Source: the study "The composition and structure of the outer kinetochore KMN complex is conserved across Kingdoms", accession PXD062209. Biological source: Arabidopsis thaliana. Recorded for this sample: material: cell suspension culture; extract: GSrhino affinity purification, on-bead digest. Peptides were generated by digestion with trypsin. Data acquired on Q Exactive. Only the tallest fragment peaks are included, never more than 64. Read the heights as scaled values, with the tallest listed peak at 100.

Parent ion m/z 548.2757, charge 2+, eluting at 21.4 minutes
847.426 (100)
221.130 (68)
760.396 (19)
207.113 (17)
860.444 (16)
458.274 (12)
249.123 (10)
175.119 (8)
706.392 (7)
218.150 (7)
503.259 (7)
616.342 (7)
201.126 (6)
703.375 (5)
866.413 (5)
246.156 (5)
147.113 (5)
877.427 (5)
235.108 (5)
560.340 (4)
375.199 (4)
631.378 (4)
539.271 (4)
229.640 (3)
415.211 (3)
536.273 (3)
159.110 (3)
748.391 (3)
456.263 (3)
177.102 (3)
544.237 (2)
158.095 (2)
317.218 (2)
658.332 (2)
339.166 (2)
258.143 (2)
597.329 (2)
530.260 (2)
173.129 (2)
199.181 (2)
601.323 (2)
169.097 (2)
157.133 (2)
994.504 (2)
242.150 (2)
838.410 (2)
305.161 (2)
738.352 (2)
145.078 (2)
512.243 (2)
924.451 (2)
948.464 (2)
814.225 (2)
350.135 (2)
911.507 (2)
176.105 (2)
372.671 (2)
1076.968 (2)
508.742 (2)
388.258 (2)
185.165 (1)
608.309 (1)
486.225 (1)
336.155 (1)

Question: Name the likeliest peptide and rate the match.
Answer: TFSGSLQEAR - very strong

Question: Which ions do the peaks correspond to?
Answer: 158.095 y1-NH3, 175.119 y1, 207.113 internal-FS-CO, 221.130 a2, 235.108 internal-FS, 242.150 internal-LQ, 246.156 y2, 249.123 b2, 258.143 internal-GSL, 336.155 b3, 375.199 y3, 415.211 y8-H2O^2, 503.259 y4, 539.271 precursor-H2O^2, 616.342 y5, 703.375 y6, 760.396 y7, 847.426 y8, 994.504 y9

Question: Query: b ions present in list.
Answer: b2 and b3.

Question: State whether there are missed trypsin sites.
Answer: Missed sites: 0.

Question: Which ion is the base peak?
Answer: It is y8 at m/z 847.426: the last 8 residues (SGSLQEAR), charge 1+.